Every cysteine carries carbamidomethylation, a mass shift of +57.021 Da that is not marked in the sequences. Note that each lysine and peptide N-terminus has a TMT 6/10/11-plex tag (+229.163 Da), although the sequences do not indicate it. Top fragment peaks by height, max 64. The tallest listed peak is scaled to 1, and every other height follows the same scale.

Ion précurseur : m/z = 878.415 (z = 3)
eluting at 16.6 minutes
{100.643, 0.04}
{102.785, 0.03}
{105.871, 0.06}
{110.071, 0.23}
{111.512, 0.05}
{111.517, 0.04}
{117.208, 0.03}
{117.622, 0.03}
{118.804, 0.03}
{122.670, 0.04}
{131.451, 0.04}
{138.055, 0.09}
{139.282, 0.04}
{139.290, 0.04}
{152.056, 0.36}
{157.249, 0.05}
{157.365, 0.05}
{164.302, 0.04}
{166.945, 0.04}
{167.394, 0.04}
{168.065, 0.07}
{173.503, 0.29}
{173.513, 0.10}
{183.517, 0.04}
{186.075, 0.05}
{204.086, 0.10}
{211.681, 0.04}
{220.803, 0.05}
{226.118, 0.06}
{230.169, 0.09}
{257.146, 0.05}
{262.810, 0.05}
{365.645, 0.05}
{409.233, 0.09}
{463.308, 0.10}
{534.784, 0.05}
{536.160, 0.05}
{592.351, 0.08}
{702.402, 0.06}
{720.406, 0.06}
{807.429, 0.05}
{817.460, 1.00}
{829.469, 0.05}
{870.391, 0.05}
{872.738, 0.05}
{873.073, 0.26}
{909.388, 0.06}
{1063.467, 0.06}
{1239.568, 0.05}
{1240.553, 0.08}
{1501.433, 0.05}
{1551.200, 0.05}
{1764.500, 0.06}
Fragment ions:
y2 +SK	463.308
y3 +E	592.351
y4 +Q	720.406
y5 +P	817.460
y5(2+)	409.233
y7(2+) +NH	534.784
b8	1063.467
y4-H2O	702.402
prec-NH3(3+)	872.738
imm. H	110.071
tag ion	230.169
Possible identities:
1. SSQESGEETGSQENHPQESK [very likely]
PTMs: only the fixed ones
Formula: C100[13C]8H171N29[15N]2O45
Calculated mass: 2632.2254 Da
Bond coverage: 6 of 19
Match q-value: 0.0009
Protein: Secretogranin-1 (CHGB, P05060)

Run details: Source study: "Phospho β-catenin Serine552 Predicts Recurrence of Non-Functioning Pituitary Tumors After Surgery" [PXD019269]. Sample: Homo sapiens. Recorded for this sample: material: pituitary tumour tissue; clinical group: non-functioning pituitary tumour; extract: TiO2 phosphopeptide enrichment; tmt channels: non-invasive/non-recurrent (126), invasive (127, 129), recurrent (130); fraction: bRPLC fraction 3. The protease here was trypsin. Instrument: LTQ Orbitrap (fragmentation by HCD).